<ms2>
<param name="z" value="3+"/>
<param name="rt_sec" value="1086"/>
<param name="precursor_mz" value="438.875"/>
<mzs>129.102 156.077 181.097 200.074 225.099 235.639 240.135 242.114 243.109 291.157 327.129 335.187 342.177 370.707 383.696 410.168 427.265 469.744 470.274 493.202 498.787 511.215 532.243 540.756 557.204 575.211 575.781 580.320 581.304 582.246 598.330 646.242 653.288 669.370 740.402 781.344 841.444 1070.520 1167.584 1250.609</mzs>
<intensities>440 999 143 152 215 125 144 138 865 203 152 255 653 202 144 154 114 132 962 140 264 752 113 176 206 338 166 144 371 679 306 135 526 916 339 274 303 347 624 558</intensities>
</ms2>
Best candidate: M[+15.9949]PDNTAAQKVSH (almost certain)
Elemental formula: C53H87N17O20S
Calculated monoisotopic mass: 1313.6034 Da
Explained intensity: 79%
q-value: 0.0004
Protein: Myosin-9 (MYH9, P35579)
Position in protein: 365-376
Species: Homo sapiens
Precursor neutral mass: 1313.603 Da
Marked peaks: y1+ = 156.077; y2+ = 243.109; y3+ = 342.177; y4+ = 470.274; y4++ = 235.639; y5+ = 598.330; y6+ = 669.370; y6++ = 335.187; y7+ = 740.402; y7++ = 370.707; y8+ = 841.444; y10+ = 1070.520; y11+ = 1167.584; b5+ = 575.211; b6+ = 646.242; y2-H2O+ = 225.099; y5-H2O+ = 580.320; y5-NH3+ = 581.304; y5-NH3++ = 291.157; y9-NH3++ = 469.744; y11-NH3++ = 575.781; b2-CH4SO+ = 181.097; b4-CH4SO+ = 410.168; b5-CH4SO+ = 511.215; b5-H2O+ = 557.204; b7-CH4SO+ = 653.288; b8-CH4SO+ = 781.344; int. PDN = 327.129; int. AQKV = 427.265

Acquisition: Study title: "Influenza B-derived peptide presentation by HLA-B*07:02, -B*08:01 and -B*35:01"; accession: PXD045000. Taxon: Homo sapiens. Experimental condition: strain: C1R.B*35:01; material: B-lymphoblastoid cells; genotype: transfected with HLA-B*35:01; treatment: uninfected; extract: HLA class I peptides immunopurified with W6/32 antibody; fraction: pool 5. Digestion protocol: none (no protease). Acquisition instrument: Q Exactive.